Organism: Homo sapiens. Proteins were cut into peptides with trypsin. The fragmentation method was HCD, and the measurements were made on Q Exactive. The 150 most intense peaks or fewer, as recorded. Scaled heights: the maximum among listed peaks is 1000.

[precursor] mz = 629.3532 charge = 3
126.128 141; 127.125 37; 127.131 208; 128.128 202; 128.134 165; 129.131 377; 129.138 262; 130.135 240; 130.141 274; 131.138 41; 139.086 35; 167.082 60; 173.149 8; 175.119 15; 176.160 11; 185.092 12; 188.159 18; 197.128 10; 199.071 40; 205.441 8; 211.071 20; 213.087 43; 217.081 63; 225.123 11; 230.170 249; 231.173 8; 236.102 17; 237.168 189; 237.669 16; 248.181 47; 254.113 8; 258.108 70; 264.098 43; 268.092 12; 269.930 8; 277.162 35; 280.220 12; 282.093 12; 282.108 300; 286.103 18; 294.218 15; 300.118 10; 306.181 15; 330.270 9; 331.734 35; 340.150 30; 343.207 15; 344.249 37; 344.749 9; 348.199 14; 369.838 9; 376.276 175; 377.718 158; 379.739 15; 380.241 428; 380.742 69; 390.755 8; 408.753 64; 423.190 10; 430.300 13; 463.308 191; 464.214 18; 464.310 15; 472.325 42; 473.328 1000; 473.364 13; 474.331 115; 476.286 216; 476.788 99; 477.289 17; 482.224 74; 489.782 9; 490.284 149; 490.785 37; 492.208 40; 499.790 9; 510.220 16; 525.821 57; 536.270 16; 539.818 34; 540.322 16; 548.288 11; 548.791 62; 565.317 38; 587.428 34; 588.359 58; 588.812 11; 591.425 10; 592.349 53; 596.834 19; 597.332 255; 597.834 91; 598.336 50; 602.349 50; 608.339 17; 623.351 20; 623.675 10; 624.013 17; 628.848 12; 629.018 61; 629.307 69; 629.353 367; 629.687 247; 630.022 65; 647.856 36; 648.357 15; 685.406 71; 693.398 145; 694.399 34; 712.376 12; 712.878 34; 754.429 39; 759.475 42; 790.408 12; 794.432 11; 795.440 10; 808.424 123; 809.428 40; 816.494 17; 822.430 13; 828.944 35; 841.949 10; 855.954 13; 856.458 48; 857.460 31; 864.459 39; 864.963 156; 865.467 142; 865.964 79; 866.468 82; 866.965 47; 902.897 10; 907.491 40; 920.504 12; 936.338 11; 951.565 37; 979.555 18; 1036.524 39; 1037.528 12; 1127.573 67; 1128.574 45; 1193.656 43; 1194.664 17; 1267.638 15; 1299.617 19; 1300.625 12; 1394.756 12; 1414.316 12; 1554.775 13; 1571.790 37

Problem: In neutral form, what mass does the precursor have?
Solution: 1885.038 Da [(m/z − 1.00728) × 3].

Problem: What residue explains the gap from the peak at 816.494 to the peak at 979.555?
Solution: The distance between the peaks is 163.061, which fits the residue mass of tyrosine (Y), 163.063.

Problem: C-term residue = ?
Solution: Lysine, written K.

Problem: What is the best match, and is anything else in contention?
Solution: {"[TMT6plex]-K[TMT6plex]GDGYVDTESK[TMT6plex]": "near certain, 99%"}

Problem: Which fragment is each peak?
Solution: 126.128 (reporter ion); 127.125 (reporter ion); 127.131 (reporter ion); 128.128 (reporter ion); 128.134 (reporter ion); 129.131 (reporter ion); 129.138 (reporter ion); 130.135 (reporter ion); 130.141 (reporter ion); 131.138 (reporter ion); 230.170 (cleaved tag); 231.173 (cleaved tag M+1); 294.218 (b1++); 376.276 (y1); 380.241 (b3++); 380.742 (b3++ M+1); 408.753 (b4++); 463.308 (y2); 464.310 (y2 M+1); 490.284 (b5++); 490.785 (b5++ M+1); 539.818 (b6++); 540.322 (b6++ M+1); 587.428 (b1); 592.349 (y3); 597.332 (b7++); 597.834 (b7++ M+1); 598.336 (b7++ M+2); 623.351 (p-H2O+++); 623.675 (p-NH3+++); 624.013 (p-NH3+++ M+1); 629.353 (p+++); 629.687 (p+++ M+1); 630.022 (p+++ M+2); 647.856 (b8++); 648.357 (b8++ M+1); 693.398 (y4); 694.399 (y4 M+1); 712.376 (b9++); 759.475 (b3); 790.408 (y5-H2O); 808.424 (y5); 809.428 (y5 M+1); 816.494 (b4); 907.491 (y6); 951.565 (a5); 979.555 (b5); 1127.573 (y8); 1128.574 (y8 M+1); 1193.656 (b7); 1194.664 (b7 M+1); 1299.617 (y10); 1300.625 (y10 M+1)

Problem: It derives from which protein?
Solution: Selenoprotein W (SELENOW, P63302), residues 62 to 72.

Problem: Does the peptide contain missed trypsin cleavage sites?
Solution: 1, namely after K1.

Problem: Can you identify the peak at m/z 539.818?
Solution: The ion b6++ accounts for m/z 539.818: the first 6 residues (KGDGYV), charge 2+.

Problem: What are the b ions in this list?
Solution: b1, b3, b4, b5, b6, b7, b8 and b9.